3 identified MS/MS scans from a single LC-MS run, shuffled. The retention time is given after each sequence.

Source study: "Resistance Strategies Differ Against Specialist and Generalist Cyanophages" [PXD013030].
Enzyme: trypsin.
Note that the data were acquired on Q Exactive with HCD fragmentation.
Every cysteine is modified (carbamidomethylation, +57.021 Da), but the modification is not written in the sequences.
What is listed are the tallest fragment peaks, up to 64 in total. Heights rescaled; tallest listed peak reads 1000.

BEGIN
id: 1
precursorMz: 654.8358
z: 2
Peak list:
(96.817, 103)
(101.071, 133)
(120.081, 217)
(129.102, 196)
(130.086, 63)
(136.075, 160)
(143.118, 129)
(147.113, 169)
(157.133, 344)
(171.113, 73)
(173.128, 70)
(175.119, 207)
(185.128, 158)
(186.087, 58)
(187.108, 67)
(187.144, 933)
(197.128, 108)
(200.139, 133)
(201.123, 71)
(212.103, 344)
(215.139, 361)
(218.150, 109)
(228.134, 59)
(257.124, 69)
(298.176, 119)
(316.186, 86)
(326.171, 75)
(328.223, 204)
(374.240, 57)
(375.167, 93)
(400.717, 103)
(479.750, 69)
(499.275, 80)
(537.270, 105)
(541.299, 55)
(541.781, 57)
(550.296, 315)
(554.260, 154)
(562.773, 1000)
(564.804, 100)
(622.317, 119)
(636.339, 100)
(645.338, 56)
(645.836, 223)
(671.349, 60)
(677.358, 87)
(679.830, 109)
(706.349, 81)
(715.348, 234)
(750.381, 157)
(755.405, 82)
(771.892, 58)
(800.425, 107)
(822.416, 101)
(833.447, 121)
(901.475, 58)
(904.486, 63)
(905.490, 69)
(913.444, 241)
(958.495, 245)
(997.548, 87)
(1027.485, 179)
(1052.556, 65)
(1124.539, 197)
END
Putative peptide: AIPNYNVM[+31.9898]GVAK
Confidence in the match: fairly confident
Peak annotations:
- 147.113: y1
- 218.150: y2
- 374.240: y4
- 537.270: y5
- 636.339: y6
- 750.381: y7
- 913.444: y8
- 1027.485: y9
- 1124.539: y10
- 562.773: y10++
- 185.128: b2
- 129.102: y1-H2O
- 130.086: y1-NH3
- 200.139: y2-H2O
- 201.123: y2-NH3
- 554.260: y10-NH3++
- 157.133: a2
- 228.134: internal GVA
- 375.167: internal PNY
- 136.075: Imm-Y
Eluted at 104.2 min

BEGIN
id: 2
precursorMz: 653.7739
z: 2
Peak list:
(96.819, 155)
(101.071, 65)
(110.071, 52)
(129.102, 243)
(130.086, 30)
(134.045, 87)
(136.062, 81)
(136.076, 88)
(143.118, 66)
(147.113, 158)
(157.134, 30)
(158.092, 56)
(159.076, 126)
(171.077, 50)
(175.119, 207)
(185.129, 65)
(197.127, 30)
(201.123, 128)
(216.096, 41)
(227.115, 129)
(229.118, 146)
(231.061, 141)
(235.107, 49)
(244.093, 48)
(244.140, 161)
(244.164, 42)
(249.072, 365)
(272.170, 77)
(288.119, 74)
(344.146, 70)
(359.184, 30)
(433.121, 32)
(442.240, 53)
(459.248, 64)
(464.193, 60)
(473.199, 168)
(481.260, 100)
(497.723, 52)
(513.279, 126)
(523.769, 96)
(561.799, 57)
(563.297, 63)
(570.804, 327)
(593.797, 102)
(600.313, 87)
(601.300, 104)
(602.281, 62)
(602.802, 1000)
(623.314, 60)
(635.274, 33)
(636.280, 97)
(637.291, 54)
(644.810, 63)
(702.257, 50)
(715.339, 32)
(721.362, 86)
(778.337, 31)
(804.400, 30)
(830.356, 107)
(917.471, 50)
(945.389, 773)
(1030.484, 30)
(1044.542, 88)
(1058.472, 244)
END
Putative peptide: SRPTASDDDLDD
Confidence in the match: confident
Peak annotations:
- 134.045: y1
- 249.072: y2
- 244.140: b2
- 442.240: b4
- 513.279: b5
- 600.313: b6
- 715.339: b7
- 830.356: b8
- 945.389: b9
- 473.199: b9++
- 1058.472: b10
- 231.061: y2-H2O
- 344.146: y3-H2O
- 227.115: b2-NH3
- 464.193: b9-H2O++
- 1030.484: a10
- 433.121: internal SDDD
Eluted at 52.8 min

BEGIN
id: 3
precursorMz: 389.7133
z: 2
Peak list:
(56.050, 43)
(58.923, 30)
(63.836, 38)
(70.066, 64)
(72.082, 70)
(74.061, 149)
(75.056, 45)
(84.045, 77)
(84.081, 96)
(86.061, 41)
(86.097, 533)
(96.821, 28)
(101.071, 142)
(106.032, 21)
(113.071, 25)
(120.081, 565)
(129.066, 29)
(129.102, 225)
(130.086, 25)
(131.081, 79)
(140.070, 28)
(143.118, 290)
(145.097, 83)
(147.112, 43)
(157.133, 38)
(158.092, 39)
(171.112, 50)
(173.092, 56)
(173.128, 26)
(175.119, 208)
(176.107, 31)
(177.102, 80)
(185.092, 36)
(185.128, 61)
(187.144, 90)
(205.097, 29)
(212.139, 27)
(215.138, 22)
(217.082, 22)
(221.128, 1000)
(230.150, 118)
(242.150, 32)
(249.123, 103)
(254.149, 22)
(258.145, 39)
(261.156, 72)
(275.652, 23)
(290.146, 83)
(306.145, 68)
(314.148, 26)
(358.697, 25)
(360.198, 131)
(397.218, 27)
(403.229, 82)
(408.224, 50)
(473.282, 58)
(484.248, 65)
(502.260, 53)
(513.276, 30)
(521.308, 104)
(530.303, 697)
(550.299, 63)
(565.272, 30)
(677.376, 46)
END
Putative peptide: TFGLGQR
Confidence in the match: confident
Peak annotations:
- 175.119: y1
- 360.198: y3
- 473.282: y4
- 530.303: y5
- 677.376: y6
- 249.123: b2
- 306.145: b3
- 158.092: y1-NH3
- 513.276: y5-NH3
- 74.061: a1
- 221.128: a2
- 143.118: internal GL-CO
- 171.112: internal GL
- 177.102: internal FG-CO
- 205.097: internal FG
- 84.045: Imm-Q-NH3
- 86.097: Imm-L/I
- 101.071: Imm-Q
- 120.081: Imm-F
Eluted at 71.8 min